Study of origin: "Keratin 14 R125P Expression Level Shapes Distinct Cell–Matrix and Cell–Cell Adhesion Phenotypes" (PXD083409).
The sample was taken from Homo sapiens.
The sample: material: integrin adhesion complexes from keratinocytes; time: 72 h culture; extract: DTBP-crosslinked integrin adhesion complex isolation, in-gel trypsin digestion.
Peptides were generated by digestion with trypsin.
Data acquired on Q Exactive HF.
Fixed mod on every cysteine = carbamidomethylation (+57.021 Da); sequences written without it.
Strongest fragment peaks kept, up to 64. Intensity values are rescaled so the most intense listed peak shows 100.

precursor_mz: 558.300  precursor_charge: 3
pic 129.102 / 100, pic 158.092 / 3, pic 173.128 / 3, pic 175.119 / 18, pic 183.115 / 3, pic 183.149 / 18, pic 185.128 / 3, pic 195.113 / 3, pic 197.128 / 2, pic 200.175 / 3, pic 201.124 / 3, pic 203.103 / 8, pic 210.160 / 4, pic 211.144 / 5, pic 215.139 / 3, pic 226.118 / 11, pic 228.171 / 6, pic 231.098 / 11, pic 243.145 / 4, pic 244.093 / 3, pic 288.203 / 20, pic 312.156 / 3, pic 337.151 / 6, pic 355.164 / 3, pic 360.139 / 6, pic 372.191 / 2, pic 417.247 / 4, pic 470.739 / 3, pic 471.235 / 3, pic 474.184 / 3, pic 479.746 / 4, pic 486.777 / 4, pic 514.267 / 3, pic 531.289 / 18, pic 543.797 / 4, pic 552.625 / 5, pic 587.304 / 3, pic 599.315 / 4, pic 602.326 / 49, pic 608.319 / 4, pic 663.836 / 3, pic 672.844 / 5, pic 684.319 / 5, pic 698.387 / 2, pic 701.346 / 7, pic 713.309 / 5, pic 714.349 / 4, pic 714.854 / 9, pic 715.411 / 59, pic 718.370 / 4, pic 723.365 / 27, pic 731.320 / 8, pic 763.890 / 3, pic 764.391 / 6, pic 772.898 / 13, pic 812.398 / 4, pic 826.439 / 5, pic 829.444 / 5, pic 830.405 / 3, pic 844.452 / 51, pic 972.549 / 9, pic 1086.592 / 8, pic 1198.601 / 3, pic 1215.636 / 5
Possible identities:
* KVTEENKELANELR, almost certain
Elemental formula: C70H121N21O26
Calculated monoisotopic mass: 1671.8792 Da
Backbone bonds with an ion: 13 of 13
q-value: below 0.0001
From protein: Thrombospondin-1 (THBS1, P07996)
Position in protein: 300-313
Measured neutral mass: 1671.878 Da
Order taken from the database: none
Labelled peaks: 175.12 = y1, 288.20 = y2, 417.25 = y3, 531.29 = y4, 602.33 = y5, 715.41 = y6, 844.45 = y7, 972.55 = y8, 486.78 = y8++, 1086.59 = y9, 543.80 = y9++, 1215.64 = y10, 608.32 = y10++, 672.84 = y11++, 723.37 = y12++, 772.90 = y13++, 228.17 = b2, 587.30 = b5, 701.35 = b6, 829.44 = b7, 479.75 = b8++, 158.09 = y1-NH3, 514.27 = y4-NH3, 698.39 = y6-NH3, 826.44 = y7-H2O, 1198.60 = y10-NH3, 599.32 = y10-H2O++, 663.84 = y11-H2O++, 714.85 = y12-NH3++, 763.89 = y13-H2O++, 764.39 = y13-NH3++, 210.16 = b2-H2O, 211.14 = b2-NH3, 684.32 = b6-NH3, 470.74 = b8-H2O++, 471.24 = b8-NH3++, 200.18 = a2, 552.63 = prec-NH3+++, 173.13 = internal VT-CO, 185.13 = internal LA, 201.12 = internal VT, 203.10 = internal TE-CO, 231.10 = internal TE, 243.15 = internal NK, 244.09 = internal EN, 360.14 = internal TEE, 372.19 = internal ENK, 474.18 = internal TEEN